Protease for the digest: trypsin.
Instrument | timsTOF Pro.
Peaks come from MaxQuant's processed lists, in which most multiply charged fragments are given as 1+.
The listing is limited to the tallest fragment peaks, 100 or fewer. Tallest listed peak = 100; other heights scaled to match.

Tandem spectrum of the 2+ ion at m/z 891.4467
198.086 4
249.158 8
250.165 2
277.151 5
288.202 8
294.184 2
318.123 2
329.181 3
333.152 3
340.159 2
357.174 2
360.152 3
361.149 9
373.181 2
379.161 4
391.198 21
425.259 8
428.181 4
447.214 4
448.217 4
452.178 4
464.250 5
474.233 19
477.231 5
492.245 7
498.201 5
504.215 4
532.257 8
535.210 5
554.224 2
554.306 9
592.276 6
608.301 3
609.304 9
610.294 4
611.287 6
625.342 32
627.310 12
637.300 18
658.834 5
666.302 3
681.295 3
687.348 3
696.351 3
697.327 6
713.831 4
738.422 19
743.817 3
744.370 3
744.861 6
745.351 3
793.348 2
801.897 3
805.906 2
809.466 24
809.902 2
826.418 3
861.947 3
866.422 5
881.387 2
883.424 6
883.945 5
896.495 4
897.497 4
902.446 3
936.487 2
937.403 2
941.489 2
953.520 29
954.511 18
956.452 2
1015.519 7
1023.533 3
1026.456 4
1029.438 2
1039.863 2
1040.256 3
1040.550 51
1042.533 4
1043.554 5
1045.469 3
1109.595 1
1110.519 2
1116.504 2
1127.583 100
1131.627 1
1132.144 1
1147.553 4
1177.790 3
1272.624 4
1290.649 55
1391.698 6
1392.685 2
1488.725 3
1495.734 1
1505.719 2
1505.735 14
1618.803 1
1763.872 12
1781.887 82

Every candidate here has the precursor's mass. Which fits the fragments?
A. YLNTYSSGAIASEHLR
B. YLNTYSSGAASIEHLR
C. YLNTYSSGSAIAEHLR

Candidate C.

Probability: 0.99
Labelled peaks: 1127.583 -> y11; 1781.887 -> parent; 1290.649 -> y12; 1040.550 -> y10; 625.342 -> y5; 953.520 -> y9; 809.466 -> y7; 391.198 -> b3; 738.422 -> y6; 474.233 -> b4-H2O; 637.300 -> b5-H2O; 1505.735 -> y14; 361.149 -> NTY-H2O internal; 554.306 -> y4; 425.259 -> y3; 249.158 -> a2; 288.202 -> y2; 492.245 -> b4; 1391.698 -> y13; 744.861 -> y14-NH3++; 277.151 -> b2; 464.250 -> a4; 379.161 -> NTY internal; 1272.624 -> y12-H2O; 896.495 -> y8; 1026.456 -> b10-H2O; 696.351 -> y13++; 329.181 -> LNT internal; 1023.533 -> y10-NH3; 687.348 -> y13-H2O++; 1488.725 -> y14-NH3; 744.370 -> y14-H2O++; 373.181 -> b3-H2O; 936.487 -> y9-NH3; 809.902 -> y15++; 1618.803 -> y15